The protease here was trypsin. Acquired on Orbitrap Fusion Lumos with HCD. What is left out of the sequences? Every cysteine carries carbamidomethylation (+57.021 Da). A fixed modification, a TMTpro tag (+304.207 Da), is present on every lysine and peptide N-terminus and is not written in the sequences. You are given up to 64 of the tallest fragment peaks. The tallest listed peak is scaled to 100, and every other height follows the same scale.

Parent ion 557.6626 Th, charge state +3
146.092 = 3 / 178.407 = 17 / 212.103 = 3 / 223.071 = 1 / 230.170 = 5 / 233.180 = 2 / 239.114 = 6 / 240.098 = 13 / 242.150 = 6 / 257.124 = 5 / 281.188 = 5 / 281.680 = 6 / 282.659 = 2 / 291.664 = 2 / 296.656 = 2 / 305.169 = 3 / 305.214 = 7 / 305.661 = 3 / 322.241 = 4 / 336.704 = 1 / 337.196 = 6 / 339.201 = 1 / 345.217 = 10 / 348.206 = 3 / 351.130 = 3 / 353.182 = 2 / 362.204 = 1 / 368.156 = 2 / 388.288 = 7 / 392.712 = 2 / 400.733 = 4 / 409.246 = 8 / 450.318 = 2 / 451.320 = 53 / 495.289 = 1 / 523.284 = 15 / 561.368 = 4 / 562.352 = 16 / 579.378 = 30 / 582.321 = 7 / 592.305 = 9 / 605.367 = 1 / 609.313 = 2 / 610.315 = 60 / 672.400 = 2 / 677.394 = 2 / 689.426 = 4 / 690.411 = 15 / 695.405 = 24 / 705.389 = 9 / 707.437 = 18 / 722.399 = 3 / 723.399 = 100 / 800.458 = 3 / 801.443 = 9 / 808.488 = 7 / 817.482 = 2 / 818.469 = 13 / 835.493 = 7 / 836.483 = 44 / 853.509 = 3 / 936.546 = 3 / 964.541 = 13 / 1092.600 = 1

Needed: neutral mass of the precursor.
The calculation (m/z − 1.00728) × 3 returns 1669.966 Da.

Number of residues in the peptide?
8 residues long.

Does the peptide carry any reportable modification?
Yes. Modification list: dioxidation on W1.

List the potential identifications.
1. W[+31.9898]SLLQQQK [high]

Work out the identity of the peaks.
{"y1": 451.320, "y2": 579.378, "y3": 707.437, "y4": 835.493, "b1": 523.284, "b2": 610.315, "b3": 723.399, "b4": 836.483, "b5": 964.541, "b6": 1092.600, "y2-H2O": 561.368, "y2-NH3": 562.352, "y2-NH3++": 281.680, "y3-H2O": 689.426, "y3-NH3": 690.411, "y4-H2O": 817.482, "b2-H2O": 592.305, "b3-H2O": 705.389, "b4-H2O": 818.469, "a1": 495.289, "a2": 582.321, "a3": 695.405, "a4": 808.488, "a5": 936.546, "int(LQ)": 242.150, "int(QQ)": 257.124, "cleaved tag": 305.214}

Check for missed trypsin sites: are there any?
There are none.

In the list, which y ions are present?
y1, y2, y3 and y4.